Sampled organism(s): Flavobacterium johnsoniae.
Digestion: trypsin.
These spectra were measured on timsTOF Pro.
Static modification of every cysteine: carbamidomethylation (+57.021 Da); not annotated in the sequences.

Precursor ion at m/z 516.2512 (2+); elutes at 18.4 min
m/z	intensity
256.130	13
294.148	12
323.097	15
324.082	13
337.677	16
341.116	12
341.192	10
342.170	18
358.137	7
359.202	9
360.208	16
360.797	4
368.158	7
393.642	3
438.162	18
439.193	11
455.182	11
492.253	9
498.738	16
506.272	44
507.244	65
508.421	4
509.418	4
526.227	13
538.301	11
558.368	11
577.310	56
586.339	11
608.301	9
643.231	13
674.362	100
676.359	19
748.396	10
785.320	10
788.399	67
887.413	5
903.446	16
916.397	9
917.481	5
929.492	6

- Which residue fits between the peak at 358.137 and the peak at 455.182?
  Observed 97.045, residue mass 97.053, matched to proline (P).

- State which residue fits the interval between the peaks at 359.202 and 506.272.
  The step is 147.070; phenylalanine (F) has residue mass 147.068 and matches it.

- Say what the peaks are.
  y3 359.202 | y4 506.272 | y5 577.310 | y6 674.362 | y7 788.399 | y8 903.446 | b3 358.137 | b4 455.182 | b5 526.227 | y3-H2O 341.192 | b4-NH3 438.162 | prec-H2O 2+ 507.244

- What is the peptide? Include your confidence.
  {"QDNPAFSPR": "confident, 99%"}

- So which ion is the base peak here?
  You are looking at y6 at m/z 674.362, which corresponds to the last 6 residues (PAFSPR), charge 1+.

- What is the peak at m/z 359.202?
  m/z 359.202 is due to y3, that is, the last 3 residues (SPR), charge 1+.

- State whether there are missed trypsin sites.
  None.

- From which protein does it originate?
  Cell surface protein SprA (BKM63_09260, A0A1J7BT01), residues 154 to 162; the same sequence is also encoded elsewhere (other genes: 1).